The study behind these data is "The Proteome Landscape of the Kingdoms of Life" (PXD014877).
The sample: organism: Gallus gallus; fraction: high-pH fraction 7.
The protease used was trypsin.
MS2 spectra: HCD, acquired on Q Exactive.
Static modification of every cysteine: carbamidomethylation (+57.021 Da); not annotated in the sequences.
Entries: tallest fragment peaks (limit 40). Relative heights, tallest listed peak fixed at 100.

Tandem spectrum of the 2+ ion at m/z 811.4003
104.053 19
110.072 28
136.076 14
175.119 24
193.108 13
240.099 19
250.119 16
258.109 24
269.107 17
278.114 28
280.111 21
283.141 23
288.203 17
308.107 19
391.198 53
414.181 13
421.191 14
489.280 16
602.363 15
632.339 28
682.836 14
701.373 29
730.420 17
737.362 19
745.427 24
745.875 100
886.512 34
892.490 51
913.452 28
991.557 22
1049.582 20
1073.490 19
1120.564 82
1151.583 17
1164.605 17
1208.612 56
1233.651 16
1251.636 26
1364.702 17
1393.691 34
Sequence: MPGQGCVFLSQEIR
Match confidence: 0.90
Mods: only the fixed ones
Molecular formula: C69H112N20O21S2
Explained intensity: 42%
Bond coverage: 10 of 13
Protein's organism: Gallus gallus
Measured neutral mass: 1620.786 Da
Peak assignments:
104.053 19 imm M
110.072 28 ?
136.076 14 ?
175.119 24 y1
193.108 13 ?
240.099 19 ?
250.119 16 ?
258.109 24 ?
269.107 17 ?
278.114 28 ?
280.111 21 ?
283.141 23 int PGQ
288.203 17 y2
308.107 19 ?
391.198 53 ?
414.181 13 b4
421.191 14 ?
489.280 16 ?
602.363 15 ?
632.339 28 y5
682.836 14 ?
701.373 29 ?
730.420 17 ?
737.362 19 y13-NH3(2+)
745.427 24 y6
745.875 100 y13(2+)
886.512 34 ?
892.490 51 y7
913.452 28 ?
991.557 22 y8
1049.582 20 ?
1073.490 19 ?
1120.564 82 ?
1151.583 17 y9
1164.605 17 ?
1208.612 56 y10
1233.651 16 ?
1251.636 26 ?
1364.702 17 ?
1393.691 34 y12